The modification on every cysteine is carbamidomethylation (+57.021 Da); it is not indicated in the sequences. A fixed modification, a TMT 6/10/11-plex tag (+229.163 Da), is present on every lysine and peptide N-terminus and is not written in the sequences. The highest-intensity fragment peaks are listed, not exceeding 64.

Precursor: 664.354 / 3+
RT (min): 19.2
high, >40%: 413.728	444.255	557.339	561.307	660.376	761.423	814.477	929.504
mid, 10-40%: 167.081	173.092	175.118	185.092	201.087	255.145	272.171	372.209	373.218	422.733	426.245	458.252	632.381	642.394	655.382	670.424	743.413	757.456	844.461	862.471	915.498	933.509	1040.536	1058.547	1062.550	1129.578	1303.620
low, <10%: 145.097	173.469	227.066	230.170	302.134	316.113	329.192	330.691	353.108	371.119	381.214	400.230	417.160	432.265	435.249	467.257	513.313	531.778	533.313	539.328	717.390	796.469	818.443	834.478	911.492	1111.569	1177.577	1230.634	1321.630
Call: TTEVTTAEDGSLIATPR (99%)
Mods: only the fixed ones | Chemical formula: C81[13C]4H144N21[15N]O32 | Cleavages seen: 15 of 16 | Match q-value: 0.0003 | Organism: Chaetomium thermophilum | Precursor neutral mass: 1990.040 Da | Stretches of unproven order: T1-T2
Matched peaks: 145.097 internal TA-CO; 173.092 internal TA; 175.118 y1; 201.087 internal AE; 230.170 intact tag; 255.145 y2-NH3; 272.171 y2; 302.134 internal TAE; 316.113 internal AED; 373.218 y3; 417.160 internal TAED; 426.245 y4-H2O; 432.265 b2; 444.255 y4; 533.313 a3; 539.328 y5-H2O; 557.339 y5; 561.307 b3; 632.381 a4; 660.376 b4; 670.424 y6; 743.413 b5-H2O; 757.456 y7; 761.423 b5; 796.469 y8-H2O; 814.477 y8; 834.478 a6; 844.461 b6-H2O; 862.471 b6; 911.492 y9-H2O; 915.498 b7-H2O; 929.504 y9; 933.509 b7; 1040.536 y10-H2O; 1058.547 y10; 1062.550 b8; 1111.569 y11-H2O; 1129.578 y11; 1177.577 b9; 1230.634 y12; 1303.620 b11-H2O; 1321.630 b11

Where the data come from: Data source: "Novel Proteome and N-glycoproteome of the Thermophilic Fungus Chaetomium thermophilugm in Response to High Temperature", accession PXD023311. The specimen is from Thermochaetoides thermophila. The sample: strain: CGMCC 3.17990; material: mycelium; medium: CCM medium; time: 3 days growth; temperature: 30, 50 and 55 °C mixed in one TMT set; fraction: 6. enzyme=trypsin. Recorded with HCD fragmentation (instrument: Q Exactive Plus).